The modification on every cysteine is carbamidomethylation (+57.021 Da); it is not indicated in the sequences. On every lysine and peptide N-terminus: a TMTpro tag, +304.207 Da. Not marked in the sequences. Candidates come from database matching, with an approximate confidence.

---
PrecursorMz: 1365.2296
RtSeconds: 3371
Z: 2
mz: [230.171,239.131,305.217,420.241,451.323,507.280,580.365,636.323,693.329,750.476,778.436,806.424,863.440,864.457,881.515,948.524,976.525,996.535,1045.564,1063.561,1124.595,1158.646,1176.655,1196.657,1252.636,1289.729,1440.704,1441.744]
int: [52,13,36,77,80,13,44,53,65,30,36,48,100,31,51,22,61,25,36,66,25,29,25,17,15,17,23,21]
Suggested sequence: DSEGLGISIIGMGAGADMGLEK
Est. probability: 99%
Alternatives: none found
PTMs: only the fixed ones
Elemental formula: C104[13C]14H199N25[15N]4O39S2
Theoretical neutral mass: 2728.4272 Da
Share of listed intensity explained: 83%
Bonds covered: 17 of 21
Protein match: Neurabin-2 (Ppp1r9b, Q6R891)
Order not shown by the fragments: G11-M12, G13-A14, G15-A16, G19-L20
Ion assignments: {"305.217": "tag ion", "420.241": "b1", "451.323": "y1", "507.280": "b2", "580.365": "y2", "636.323": "b3", "693.329": "b4", "750.476": "y4", "806.424": "b5", "863.440": "b6", "881.515": "y5", "976.525": "b7", "996.535": "y6", "1045.564": "b8-H2O", "1063.561": "b8", "1124.595": "y8", "1158.646": "b9-H2O", "1176.655": "b9", "1252.636": "y10", "1289.729": "b10", "1440.704": "y12"}

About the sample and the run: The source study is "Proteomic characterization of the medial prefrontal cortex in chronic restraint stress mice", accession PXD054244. Organism of origin: Mus musculus. The sample: material: medial prefrontal cortex. The digest was prepared with trypsin. Instrument = Orbitrap Fusion Lumos.